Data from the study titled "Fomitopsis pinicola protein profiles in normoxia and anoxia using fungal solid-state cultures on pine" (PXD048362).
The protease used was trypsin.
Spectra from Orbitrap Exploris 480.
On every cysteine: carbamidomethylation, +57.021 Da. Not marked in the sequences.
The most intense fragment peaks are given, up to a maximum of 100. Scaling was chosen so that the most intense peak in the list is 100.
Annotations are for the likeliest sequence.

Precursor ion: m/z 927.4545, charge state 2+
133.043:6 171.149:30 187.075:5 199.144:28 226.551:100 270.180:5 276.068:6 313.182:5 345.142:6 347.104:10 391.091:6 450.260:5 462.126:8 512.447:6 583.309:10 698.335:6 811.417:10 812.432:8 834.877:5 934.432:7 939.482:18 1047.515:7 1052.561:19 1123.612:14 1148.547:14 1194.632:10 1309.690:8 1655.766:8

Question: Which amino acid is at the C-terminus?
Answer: Lysine (K)

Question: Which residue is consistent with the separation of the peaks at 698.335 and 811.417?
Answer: The residue matching the gap of 113.082 is leucine or isoleucine (L/I), residue mass 113.084.

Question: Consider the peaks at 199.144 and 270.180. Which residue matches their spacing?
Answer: Difference 71.036, in line with alanine (A) (residue mass 71.037).

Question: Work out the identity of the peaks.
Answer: 583.309 -> y5 | 698.335 -> y6 | 811.417 -> y7 | 939.482 -> y8 | 1052.561 -> y9 | 1123.612 -> y10 | 1194.632 -> y11 | 1655.766 -> y15 | 199.144 -> b2 | 270.180 -> b3 | 171.149 -> a2 | 347.104 -> internal ADC | 391.091 -> internal DCD | 462.126 -> internal ADCD | 133.043 -> Imm-C(cam)

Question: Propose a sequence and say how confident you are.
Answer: VVADCDAALQLDSSYVK
Probability: 0.99
Alternative assignments: none close

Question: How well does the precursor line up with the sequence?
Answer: Since the calculated m/z is 927.4511, the error works out to +3.6 ppm.